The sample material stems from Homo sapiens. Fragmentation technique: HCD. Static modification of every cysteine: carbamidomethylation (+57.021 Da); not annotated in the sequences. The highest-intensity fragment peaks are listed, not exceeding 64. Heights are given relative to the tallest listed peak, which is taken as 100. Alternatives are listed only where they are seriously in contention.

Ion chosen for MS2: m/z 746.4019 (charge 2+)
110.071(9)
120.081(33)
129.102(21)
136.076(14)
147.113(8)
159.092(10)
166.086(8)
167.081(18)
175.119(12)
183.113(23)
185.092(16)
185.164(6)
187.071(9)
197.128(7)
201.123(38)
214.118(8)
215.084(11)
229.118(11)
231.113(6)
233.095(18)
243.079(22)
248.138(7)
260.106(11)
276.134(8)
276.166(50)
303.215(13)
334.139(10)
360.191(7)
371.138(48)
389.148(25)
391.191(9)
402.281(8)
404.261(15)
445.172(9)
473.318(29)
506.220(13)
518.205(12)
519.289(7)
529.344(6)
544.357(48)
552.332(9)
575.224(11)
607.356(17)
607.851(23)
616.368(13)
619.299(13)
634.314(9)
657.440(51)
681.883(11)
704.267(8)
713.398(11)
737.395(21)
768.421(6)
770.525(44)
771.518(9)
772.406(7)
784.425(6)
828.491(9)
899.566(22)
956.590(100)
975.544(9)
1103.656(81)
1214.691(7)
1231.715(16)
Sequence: EMQFGELLAAVRK (confidence 99%)
Mods: none | Elemental formula: C66H110N18O19S | Monoisotopic mass: 1490.7915 Da | Taxon: Homo sapiens | Measured neutral mass: 1490.789 Da
Ion assignments:
- F immonium, 120.081
- y1-H2O, 129.102
- y1, 147.113
- int GE, 187.071
- a2, 233.095
- b2-H2O, 243.079
- int QF-CO, 248.138
- int MQ, 260.106
- int QF, 276.134
- y2, 303.215
- int FGE, 334.139
- b3-H2O, 371.138
- b3, 389.148
- y3, 402.281
- y4, 473.318
- b4-H2O, 518.205
- y5, 544.357
- y10++, 552.332
- b5-H2O, 575.224
- y11-H2O++, 607.356
- y11-NH3++, 607.851
- y6, 657.440
- y12++, 681.883
- b6-H2O, 704.267
- parent-H2O++, 737.395
- y7, 770.525
- y8, 899.566
- y9, 956.590
- y10, 1103.656
- y11-NH3, 1214.691
- y11, 1231.715